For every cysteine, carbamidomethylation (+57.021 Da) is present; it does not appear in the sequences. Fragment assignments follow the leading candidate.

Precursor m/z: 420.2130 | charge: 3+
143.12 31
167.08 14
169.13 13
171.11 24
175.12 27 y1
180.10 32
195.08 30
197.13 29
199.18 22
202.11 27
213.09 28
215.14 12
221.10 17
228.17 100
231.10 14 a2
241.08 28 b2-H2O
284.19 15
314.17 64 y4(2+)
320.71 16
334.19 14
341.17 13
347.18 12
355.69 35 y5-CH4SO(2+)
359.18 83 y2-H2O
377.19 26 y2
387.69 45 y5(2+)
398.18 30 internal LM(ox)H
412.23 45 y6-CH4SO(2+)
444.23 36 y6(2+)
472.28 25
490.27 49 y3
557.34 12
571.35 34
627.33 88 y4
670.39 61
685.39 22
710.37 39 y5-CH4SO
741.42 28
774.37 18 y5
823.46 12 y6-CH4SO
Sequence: EEILM(ox)HLW(ox)R [fairly confident, 90%]
Modifications: oxidation on M5 and oxidation on W8
Formula: C56H87N15O16S
Error: -0.3 ppm
Matched intensity: 50%
Bond coverage: 6 of 8
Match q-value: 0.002
Protein's organism: Homo sapiens
Neutral mass: 1257.617 Da

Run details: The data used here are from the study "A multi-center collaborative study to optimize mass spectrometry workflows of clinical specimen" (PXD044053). The biological material was derived from Homo sapiens. Peptides were generated by digestion with trypsin. These are HCD spectra.